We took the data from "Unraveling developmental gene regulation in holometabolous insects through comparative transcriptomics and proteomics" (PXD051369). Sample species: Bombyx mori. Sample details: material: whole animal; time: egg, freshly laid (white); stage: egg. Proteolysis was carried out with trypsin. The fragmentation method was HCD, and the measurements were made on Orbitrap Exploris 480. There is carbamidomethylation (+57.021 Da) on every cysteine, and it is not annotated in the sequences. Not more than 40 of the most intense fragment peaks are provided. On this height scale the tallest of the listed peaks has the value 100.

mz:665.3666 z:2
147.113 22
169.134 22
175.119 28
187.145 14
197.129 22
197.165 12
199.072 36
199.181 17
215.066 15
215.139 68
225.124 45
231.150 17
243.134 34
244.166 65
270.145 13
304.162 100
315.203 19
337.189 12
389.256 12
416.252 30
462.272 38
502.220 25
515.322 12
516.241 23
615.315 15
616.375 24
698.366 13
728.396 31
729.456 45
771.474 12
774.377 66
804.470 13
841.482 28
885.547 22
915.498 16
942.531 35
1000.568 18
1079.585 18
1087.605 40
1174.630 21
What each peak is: {"y1+": 147.113, "y2+": 244.166, "y3+": 315.203, "y4+": 416.252, "y5+": 515.322, "y6+": 616.375, "y7+": 729.456, "y9+": 885.547, "y10+": 1000.568, "y11+": 1087.605, "y12+": 1174.630, "b2+": 243.134, "b5+": 502.220, "b2-H2O+": 225.124, "a2+": 215.139, "internal TAP": 270.145}
Ranking:
1) (ac)-LSSDGVLTVTAPK (85%)
Mods: acetylation on the N-terminus
Precursor error: -0.1 ppm
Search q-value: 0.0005
Observed mass: 1328.719 Da